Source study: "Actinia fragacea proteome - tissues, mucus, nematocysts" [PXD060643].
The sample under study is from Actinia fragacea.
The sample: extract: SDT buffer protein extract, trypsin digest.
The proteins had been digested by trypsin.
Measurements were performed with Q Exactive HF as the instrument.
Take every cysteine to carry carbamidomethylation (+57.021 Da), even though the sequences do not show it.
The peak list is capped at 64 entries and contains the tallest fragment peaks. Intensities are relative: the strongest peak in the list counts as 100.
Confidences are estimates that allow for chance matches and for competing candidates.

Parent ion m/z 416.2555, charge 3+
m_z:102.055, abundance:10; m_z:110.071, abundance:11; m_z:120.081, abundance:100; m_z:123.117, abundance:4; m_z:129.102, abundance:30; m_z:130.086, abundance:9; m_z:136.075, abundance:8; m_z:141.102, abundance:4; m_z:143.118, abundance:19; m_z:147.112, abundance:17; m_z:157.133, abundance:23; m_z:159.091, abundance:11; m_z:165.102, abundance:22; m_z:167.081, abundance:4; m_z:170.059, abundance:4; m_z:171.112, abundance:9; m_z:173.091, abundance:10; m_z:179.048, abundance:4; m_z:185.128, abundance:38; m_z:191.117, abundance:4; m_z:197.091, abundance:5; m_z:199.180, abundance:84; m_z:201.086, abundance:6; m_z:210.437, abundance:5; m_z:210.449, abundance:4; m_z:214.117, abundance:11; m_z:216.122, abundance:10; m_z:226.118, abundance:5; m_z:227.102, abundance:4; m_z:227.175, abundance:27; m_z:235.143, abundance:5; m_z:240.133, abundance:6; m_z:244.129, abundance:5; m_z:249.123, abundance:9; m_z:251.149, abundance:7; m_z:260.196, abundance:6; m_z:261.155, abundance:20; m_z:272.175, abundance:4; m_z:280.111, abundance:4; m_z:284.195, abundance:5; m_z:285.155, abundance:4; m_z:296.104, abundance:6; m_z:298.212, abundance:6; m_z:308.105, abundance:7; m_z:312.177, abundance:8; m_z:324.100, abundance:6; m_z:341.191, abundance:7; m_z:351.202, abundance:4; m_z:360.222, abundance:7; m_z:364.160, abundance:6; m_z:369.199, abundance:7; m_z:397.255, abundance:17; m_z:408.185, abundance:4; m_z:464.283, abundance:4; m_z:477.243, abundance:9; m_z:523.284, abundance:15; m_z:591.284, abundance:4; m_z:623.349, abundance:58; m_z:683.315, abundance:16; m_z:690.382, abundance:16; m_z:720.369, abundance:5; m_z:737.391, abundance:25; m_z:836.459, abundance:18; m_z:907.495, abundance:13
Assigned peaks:
mz,ion
102.06,imm. E
110.07,imm. H
129.10,y1-H2O
130.09,y1-NH3
147.11,y1
199.18,a2
227.18,b2
260.20,y2
284.20,int LAV
285.16,int AVN
298.21,int ILA
312.18,y5++
364.16,int PEH
369.20,y6++
397.26,y3
477.24,int PEHL
623.35,y5
720.37,y6-NH3
737.39,y6
836.46,y7
907.50,y8
Leading candidate: LILAVNPEHLK (99%)
Chemical formula: C58H99N15O15
Error: +0.1 ppm
Backbone bonds with an ion: 8 of 10
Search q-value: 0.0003
Protein match: monoamine oxidase (LOC116294613, A0A6P8HP11)
Protein positions: 278-288